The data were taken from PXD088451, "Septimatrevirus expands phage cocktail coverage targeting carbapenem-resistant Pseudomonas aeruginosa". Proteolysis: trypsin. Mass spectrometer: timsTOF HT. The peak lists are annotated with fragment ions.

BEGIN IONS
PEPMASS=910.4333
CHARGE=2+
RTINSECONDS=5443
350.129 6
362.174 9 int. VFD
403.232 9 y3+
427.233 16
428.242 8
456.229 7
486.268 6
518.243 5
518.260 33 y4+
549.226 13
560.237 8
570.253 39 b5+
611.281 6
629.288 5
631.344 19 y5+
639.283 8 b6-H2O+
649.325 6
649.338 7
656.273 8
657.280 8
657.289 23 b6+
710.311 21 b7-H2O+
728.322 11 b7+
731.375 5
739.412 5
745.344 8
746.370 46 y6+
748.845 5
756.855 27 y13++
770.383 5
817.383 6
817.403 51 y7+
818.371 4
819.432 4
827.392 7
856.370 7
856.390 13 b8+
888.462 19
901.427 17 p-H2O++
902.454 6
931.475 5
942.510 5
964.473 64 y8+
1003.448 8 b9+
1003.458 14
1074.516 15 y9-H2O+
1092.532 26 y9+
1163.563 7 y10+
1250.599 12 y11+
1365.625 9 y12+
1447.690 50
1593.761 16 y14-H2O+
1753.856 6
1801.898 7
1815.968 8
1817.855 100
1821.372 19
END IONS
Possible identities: {"[Gln->pyro-Glu]-QPVFDSAQFADLDLDR": "99%"}
PTMs: cyclisation to pyroglutamate on the N-terminus
Matched intensity: 54%
Bond coverage: 11 of 15